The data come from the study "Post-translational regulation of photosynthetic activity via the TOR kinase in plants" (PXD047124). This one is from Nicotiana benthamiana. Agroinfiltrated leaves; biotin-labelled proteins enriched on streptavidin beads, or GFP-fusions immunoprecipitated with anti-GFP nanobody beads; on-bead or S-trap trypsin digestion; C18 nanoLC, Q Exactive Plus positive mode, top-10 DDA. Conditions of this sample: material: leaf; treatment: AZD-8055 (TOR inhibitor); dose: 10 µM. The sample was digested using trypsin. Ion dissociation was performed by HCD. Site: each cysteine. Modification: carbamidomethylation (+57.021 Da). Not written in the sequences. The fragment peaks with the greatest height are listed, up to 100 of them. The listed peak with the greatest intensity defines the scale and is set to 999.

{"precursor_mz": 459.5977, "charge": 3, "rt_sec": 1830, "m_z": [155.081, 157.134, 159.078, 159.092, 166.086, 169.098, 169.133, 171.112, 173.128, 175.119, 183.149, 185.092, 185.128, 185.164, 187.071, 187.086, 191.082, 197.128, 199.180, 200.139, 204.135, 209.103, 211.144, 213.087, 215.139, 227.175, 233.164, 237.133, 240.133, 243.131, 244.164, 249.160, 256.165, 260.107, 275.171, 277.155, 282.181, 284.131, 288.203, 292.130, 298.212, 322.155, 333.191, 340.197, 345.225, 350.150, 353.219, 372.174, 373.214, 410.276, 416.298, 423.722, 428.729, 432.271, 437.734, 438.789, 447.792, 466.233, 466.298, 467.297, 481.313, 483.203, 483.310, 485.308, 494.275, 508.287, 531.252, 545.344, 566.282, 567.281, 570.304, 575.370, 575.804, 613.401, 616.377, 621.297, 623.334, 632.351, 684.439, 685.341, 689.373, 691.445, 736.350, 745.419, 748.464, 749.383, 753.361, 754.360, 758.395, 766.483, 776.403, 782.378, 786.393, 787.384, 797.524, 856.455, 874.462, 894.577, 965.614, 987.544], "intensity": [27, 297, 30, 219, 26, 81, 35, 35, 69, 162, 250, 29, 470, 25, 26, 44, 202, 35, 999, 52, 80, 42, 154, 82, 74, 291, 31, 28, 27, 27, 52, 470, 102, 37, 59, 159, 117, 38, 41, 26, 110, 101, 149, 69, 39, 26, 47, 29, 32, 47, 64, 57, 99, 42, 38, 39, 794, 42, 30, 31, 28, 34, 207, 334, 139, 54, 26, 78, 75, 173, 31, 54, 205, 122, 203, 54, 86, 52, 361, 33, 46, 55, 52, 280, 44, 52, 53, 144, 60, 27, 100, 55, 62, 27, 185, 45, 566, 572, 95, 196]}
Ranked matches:
* LLYLEEAEKLR (confidence 99%)
Modifications: none; Chemical formula: C63H105N15O19; Theoretical neutral mass: 1375.7711 Da; Matched intensity: 33%; Bond coverage: 10 of 10; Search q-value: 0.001; Measured neutral mass: 1375.771 Da; Order not shown by the fragments: none
Peak assignments: y1 = 175.12 | a2 = 199.18 | y3-NH3^2+ = 200.14 | b2 = 227.18 | y2 = 288.20 | int LEE = 372.17 | y6^2+ = 373.21 | y3 = 416.30 | y7-H2O^2+ = 428.73 | y7^2+ = 437.73 | b4-H2O = 485.31 | y8^2+ = 494.28 | y4 = 545.34 | y9^2+ = 575.80 | y5 = 616.38 | y10^2+ = 632.35 | y6 = 745.42 | y7-H2O = 856.46 | y7 = 874.46 | y8 = 987.54